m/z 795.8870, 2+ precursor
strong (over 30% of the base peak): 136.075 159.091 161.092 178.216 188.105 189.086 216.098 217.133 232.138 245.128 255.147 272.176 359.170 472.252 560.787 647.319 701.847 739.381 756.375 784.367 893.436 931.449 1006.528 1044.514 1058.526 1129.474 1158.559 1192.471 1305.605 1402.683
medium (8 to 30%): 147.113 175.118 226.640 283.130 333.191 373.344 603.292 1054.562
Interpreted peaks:
| m/z | ion |
|---|---|
| 283.130 | y2 |
| 647.319 | y5 |
| 784.367 | y6 |
| 931.449 | y7 |
| 1044.514 | y8 |
| 1158.559 | y9 |
| 1402.683 | y11 |
| 701.847 | y11++ |
| 189.086 | b2 |
| 161.092 | a2 |
| 359.170 | PFN internal |
| 472.252 | PFNL internal |
| 756.375 | PFNLFH internal |
| 136.075 | immonium Y |
Rank 1: TSPFNLFHHINTY - 99%
Precursor error: -2.0 ppm
Matched intensity: 39%
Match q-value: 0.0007
Organism: Homo sapiens
Observed mass: 1589.759 Da

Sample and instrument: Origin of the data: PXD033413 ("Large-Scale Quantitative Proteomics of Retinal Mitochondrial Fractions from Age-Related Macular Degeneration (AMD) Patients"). The sample comes from Homo sapiens. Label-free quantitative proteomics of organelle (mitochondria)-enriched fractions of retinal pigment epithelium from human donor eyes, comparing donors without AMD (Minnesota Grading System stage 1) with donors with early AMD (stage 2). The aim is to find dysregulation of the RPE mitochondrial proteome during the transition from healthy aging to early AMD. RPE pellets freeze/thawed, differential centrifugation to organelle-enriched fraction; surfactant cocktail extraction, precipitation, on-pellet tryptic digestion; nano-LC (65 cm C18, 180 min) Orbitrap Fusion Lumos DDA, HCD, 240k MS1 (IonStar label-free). The sample: material: retinal pigment epithelium, organelle-enriched fraction; clinical group: early AMD (Minnesota Grading System stage 2). Protein digestion was performed with trypsin. Instrument for these spectra: Orbitrap Fusion Lumos.